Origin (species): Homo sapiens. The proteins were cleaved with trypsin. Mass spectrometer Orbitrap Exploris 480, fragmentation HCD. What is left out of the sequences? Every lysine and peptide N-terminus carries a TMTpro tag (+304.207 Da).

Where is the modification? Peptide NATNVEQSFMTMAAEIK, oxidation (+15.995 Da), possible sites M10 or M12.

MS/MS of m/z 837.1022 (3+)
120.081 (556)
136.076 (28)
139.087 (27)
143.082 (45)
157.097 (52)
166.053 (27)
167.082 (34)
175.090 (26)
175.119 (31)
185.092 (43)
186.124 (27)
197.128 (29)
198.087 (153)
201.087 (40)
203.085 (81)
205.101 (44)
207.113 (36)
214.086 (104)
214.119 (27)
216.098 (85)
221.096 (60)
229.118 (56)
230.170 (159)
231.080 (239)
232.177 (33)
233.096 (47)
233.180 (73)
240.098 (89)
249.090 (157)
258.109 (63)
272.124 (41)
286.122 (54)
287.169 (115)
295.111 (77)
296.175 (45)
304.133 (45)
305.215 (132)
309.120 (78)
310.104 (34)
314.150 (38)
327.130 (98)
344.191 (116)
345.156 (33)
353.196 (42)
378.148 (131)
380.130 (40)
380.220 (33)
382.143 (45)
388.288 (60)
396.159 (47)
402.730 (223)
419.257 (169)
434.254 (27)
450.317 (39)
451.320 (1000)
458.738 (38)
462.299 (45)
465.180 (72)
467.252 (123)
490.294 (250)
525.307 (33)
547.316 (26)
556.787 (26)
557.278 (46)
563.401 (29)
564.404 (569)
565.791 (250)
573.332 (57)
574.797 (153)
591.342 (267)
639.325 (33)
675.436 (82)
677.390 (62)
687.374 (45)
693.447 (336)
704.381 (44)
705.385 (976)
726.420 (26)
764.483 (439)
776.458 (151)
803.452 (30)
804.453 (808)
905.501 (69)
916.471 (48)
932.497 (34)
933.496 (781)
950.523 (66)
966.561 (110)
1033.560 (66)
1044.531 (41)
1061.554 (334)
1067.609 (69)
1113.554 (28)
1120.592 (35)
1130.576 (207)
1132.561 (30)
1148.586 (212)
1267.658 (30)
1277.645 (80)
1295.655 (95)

Ion evidence (y6 at 966.561 and y7 at 1067.609) fits M10, not M12. The position is M10, as in NATNVEQSFM(ox)TMAAEIK.

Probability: 99%
Peak identities: 120.081 (immonium F), 143.082 (internal AA), 175.090 (internal MA-CO), 186.124 (internal NV-CO), 198.087 (internal TN-H2O), 201.087 (internal AE), 203.085 (internal MA), 205.101 (internal TM-CO), 214.119 (internal NV), 216.098 (internal TN), 221.096 (internal M(ox)T-CO), 229.118 (internal VE), 231.080 (internal M(ox)T-H2O), 233.096 (internal TM), 240.098 (internal EQ-H2O), 249.090 (internal M(ox)T), 258.109 (internal EQ), 272.124 (internal AAE), 286.122 (internal TMA-H2O), 295.111 (internal FM(ox)), 304.133 (internal TMA), 305.215 (intact tag), 378.148 (internal FM(ox)T-H2O), 380.130 (internal M(ox)TM), 382.143 (internal SFM(ox)), 396.159 (internal FM(ox)T), 419.257 (b1), 451.320 (y1), 462.299 (a2), 490.294 (b2), 525.307 (y7-H2O++), 564.404 (y2), 573.332 (b3-H2O), 591.342 (b3), 675.436 (y3-H2O), 677.390 (a4), 687.374 (b4-H2O), 693.447 (y3), 705.385 (b4), 764.483 (y4), 776.458 (a5), 804.453 (b5), 905.501 (a6), 916.471 (b6-NH3), 933.496 (b6), 966.561 (y6), 1033.560 (a7), 1044.531 (b7-NH3), 1061.554 (b7), 1067.609 (y7), 1120.592 (a8), 1130.576 (b8-H2O), 1148.586 (b8), 1267.658 (a9), 1277.645 (b9-H2O), 1295.655 (b9)